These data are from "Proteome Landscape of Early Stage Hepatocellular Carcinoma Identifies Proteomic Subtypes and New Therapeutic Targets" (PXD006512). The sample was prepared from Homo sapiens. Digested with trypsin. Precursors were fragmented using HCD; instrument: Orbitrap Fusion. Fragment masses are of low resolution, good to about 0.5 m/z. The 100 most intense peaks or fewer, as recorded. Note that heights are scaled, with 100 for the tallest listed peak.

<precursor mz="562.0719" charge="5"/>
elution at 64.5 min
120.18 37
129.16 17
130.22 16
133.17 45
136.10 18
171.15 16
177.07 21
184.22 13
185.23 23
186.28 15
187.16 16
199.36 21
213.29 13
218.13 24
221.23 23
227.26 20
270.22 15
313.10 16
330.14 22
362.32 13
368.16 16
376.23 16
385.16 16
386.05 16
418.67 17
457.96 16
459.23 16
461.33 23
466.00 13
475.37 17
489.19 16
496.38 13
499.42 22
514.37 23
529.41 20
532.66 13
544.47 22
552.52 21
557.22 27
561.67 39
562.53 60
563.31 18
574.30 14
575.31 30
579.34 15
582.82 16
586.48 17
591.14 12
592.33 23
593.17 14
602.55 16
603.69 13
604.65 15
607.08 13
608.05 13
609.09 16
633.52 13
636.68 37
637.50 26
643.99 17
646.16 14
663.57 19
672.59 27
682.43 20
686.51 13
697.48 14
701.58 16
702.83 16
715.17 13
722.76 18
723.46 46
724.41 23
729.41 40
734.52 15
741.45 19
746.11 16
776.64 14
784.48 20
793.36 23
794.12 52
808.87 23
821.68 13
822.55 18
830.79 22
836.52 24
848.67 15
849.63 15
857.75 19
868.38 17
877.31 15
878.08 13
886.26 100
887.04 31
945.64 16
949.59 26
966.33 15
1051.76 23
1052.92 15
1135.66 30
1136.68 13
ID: NSAGMMLGGGC[+57.0215]GQELAHWIIHGRPEK
Assignment confidence: 99%
Mods: carbamidomethylation on C11
Theoretical neutral mass: 2805.3261 Da
Error: -1.1 ppm
Backbone bonds with an ion: 12 of 25
Organism: Homo sapiens
Neutral mass: 2805.323 Da
Peptide ends: one end was not made by the enzyme
Order not shown by the fragments: N1-G4, Q13-H17, R23-K26
Peak labels:
129.16  y1-H2O
330.14  b4
529.41  y4
574.30  b6-H2O
586.48  y5
592.33  b6
723.46  y6
724.41  y6 isotope
836.52  y7
857.75  y14++
886.26  y15++
949.59  y8
966.33  y16++
1051.76  y19++
1135.66  y9
1136.68  y9 isotope